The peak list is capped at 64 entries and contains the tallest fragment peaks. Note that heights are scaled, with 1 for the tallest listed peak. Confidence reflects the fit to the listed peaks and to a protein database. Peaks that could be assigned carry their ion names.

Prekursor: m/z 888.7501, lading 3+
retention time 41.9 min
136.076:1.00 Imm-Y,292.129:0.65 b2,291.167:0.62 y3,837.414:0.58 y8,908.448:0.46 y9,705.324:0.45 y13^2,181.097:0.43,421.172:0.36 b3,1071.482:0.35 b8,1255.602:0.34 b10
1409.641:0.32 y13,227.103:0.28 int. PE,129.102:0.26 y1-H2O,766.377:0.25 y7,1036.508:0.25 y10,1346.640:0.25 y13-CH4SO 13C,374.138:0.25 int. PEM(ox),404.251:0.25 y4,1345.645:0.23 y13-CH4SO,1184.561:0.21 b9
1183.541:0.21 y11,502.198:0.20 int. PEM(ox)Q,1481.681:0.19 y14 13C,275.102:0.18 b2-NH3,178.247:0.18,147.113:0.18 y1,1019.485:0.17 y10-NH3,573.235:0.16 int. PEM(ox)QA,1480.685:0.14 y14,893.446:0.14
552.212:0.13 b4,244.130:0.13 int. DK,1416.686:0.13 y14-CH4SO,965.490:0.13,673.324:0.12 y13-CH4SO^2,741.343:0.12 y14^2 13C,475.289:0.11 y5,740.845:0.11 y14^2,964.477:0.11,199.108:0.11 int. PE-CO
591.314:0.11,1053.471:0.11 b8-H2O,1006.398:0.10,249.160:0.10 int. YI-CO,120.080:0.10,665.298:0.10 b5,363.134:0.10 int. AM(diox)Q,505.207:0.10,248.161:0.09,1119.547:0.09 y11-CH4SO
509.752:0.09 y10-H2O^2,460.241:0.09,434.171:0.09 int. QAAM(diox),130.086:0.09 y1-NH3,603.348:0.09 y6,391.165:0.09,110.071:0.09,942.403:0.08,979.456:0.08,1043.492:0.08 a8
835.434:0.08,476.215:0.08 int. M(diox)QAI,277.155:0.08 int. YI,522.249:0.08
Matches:
  YQEMIDKYIAPEM(ox)QAAM(diox)QAIGSK: 0.90
Modifications: oxidation on M13 and dioxidation on M17
Calculated mass: 2663.2281 Da
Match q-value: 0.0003
Precursor neutral mass: 2663.228 Da
Residues whose order the peaks leave open: Y1-Q2, D6-Y8, P11-E12, G21-S22

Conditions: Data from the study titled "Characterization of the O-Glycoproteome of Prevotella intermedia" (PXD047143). Sample origin: Prevotella intermedia ATCC 25611 = DSM 20706. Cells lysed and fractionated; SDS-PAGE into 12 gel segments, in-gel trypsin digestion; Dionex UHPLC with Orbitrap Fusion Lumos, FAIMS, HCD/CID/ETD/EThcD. Experimental condition: strain: ATCC 25611. The proteins were cleaved with trypsin. Measurements were performed with Orbitrap Fusion Lumos as the instrument.